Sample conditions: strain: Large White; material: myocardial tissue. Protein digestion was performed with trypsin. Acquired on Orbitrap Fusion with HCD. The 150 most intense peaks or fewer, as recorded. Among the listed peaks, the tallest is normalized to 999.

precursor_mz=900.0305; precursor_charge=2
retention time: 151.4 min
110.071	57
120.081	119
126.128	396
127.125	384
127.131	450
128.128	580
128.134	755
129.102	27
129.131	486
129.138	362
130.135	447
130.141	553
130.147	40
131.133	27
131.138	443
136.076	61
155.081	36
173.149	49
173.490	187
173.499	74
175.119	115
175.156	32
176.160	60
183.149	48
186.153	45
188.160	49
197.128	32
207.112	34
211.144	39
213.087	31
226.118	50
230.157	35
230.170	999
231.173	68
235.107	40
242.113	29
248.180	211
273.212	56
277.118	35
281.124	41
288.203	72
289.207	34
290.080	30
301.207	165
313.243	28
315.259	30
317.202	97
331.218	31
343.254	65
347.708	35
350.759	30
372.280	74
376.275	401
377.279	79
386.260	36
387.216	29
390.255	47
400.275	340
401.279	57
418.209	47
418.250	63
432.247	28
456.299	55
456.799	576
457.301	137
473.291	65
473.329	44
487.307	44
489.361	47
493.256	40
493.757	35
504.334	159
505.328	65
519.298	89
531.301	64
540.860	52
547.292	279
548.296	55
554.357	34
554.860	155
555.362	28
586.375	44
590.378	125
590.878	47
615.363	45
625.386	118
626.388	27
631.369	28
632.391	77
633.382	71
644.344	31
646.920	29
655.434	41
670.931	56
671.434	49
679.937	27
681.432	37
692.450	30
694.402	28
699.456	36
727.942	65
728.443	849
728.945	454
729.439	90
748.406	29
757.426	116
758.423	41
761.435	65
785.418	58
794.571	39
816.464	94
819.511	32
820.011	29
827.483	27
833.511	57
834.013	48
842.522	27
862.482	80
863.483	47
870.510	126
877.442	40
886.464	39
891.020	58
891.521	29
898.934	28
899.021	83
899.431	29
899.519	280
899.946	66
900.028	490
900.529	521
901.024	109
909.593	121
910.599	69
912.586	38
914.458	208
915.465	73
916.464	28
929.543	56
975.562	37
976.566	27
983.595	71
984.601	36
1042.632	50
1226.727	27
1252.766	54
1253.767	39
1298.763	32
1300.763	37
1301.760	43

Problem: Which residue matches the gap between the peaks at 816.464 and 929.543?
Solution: Spacing 113.079 -> leucine or isoleucine (L/I), residue mass 113.084.

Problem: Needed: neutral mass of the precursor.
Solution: Computed: 1798.046 Da. Method: (m/z − 1.00728) × 2.

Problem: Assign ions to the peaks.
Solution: [(816.46, "y5"), (929.54, "y6 +I"), (1042.63, "y7 +L"), (1252.77, "y9 +PI"), (317.20, "b1 +(+229.16)-S"), (418.25, "b2 +T"), (547.29, "b3 +E"), (644.34, "b4 +P"), (757.43, "b5 +I"), (870.51, "b6 +L"), (983.60, "b7 +I"), (670.93, "b8++ +K(+229.16)"), (728.44, "b9++ +D"), (833.51, "b11++ +PI"), (390.26, "a2"), (519.30, "a3"), (842.52, "a6"), (891.02, "parent-H2O++"), (900.03, "parent++"), (586.38, "int IK(+229.16)D"), (699.46, "int LIK(+229.16)D"), (794.57, "int PILIK(+229.16)"), (909.59, "int PILIK(+229.16)D"), (230.17, "cleaved tag"), (126.13, "reporter ion"), (127.13, "reporter ion"), (127.13, "reporter ion"), (128.13, "reporter ion"), (128.13, "reporter ion"), (129.13, "reporter ion"), (129.14, "reporter ion"), (130.14, "reporter ion"), (130.14, "reporter ion"), (130.15, "reporter ion"), (131.13, "reporter ion"), (131.14, "reporter ion"), (231.17, "cleaved tag iso1"), (548.30, "b3 iso1"), (671.43, "b8++ iso1"), (728.95, "b9++ iso1"), (758.42, "b5 iso1"), (834.01, "b11++ iso1"), (891.52, "parent-H2O++ iso1"), (900.53, "parent++ iso1"), (901.02, "parent++ iso2"), (910.60, "int PILIK(+229.16)D iso1"), (984.60, "b7 iso1"), (1253.77, "y9 iso1")]

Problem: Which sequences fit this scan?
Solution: (+229.16)-STEPILIK(+229.16)DPID
Estimated probability: 99%

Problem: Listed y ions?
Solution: y5, y6, y7 and y9.

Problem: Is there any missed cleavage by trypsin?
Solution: Cleavage did not occur after K8; the total is 1.

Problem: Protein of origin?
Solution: Titin (A0A480SN35), residues 8746 to 8757; number of other genes with the same peptide: 18.